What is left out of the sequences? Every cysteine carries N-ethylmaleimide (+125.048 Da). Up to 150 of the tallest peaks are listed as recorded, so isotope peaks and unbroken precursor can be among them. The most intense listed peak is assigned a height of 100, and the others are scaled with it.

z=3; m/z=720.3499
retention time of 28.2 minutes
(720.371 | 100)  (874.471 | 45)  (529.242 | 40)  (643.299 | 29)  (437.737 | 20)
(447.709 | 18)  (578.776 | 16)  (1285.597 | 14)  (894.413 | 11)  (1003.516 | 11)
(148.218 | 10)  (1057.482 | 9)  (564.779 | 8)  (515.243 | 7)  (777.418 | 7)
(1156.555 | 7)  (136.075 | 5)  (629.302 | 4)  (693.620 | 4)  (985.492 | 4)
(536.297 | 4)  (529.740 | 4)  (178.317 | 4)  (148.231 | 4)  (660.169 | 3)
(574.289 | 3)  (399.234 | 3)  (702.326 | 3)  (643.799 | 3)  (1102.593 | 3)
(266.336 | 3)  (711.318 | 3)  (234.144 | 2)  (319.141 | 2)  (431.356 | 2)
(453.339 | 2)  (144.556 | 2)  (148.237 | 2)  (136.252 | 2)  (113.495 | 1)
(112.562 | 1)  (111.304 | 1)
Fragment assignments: Imm-Y = 136.075, y2 = 234.144, b3 = 399.234, y9^2+ = 437.737, b8^2+ = 447.709, b9^2+ = 529.242, b9^2+ iso1 = 529.740, b4 = 536.297, b10^2+ = 578.776, b11^2+ = 643.299, b11^2+ iso1 = 643.799, y8 = 777.418, y9 = 874.471, b8 = 894.413, y10-H2O = 985.492, y10 = 1003.516, b9 = 1057.482, y11 = 1102.593, b10 = 1156.555, b11 = 1285.597
First choice: RELHGDGEYVEPGATNTVSK
Probability: 0.90
Modifications: none | Chemical formula: C91H143N27O34 | Calculated monoisotopic mass: 2158.0291 Da | Error: -0.6 ppm | Backbone bonds with an ion: 8 of 19 | From protein: Hexose transport-related protein (FGENESH: predicted gene_8.426, A0A0K3CJK9) | Taxon: Rhodotorula toruloides | Observed mass: 2158.028 Da

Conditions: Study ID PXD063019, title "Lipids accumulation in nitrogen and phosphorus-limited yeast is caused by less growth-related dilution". The study covers Yarrowia lipolytica and Rhodotorula toruloides. The digesting enzyme was trypsin. Fragmentation | HCD.